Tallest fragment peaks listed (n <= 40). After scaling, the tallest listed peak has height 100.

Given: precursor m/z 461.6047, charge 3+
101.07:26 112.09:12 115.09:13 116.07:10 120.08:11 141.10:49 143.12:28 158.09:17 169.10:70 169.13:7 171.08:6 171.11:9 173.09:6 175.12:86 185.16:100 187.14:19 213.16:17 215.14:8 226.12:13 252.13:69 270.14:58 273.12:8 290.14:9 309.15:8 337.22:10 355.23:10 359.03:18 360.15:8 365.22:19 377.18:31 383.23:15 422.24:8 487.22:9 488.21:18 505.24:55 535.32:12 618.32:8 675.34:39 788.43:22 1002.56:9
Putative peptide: VIPATILGIQSDR (confident)
Chemical formula: C61H107N17O19
Calculated monoisotopic mass: 1381.7929 Da
Precursor mass error: -0.5 ppm
Precursor neutral mass: 1381.792 Da
Fragment ions:
101.07 26 immonium Q
112.09 12 immonium R-NH3
115.09 13 unassigned
116.07 10 unassigned
120.08 11 unassigned
141.10 49 int PA-CO
143.12 28 int LG-CO
158.09 17 y1-NH3
169.10 70 int PA
169.13 7 unassigned
171.08 6 unassigned
171.11 9 int LG
173.09 6 int AT
175.12 86 y1
185.16 100 a2
187.14 19 int TI-CO
213.16 17 b2
215.14 8 int TI
226.12 13 unassigned
252.13 69 int PAT-H2O
270.14 58 int PAT
273.12 8 y2-NH3
290.14 9 y2
309.15 8 unassigned
337.22 10 unassigned
355.23 10 unassigned
359.03 18 unassigned
360.15 8 y3-NH3
365.22 19 unassigned
377.18 31 y3
383.23 15 int IPAT
422.24 8 unassigned
487.22 9 y4-H2O
488.21 18 y4-NH3
505.24 55 y4
535.32 12 unassigned
618.32 8 y5
675.34 39 y6
788.43 22 y7
1002.56 9 y9

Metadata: Proteolysis was carried out with trypsin. Frag. method: HCD.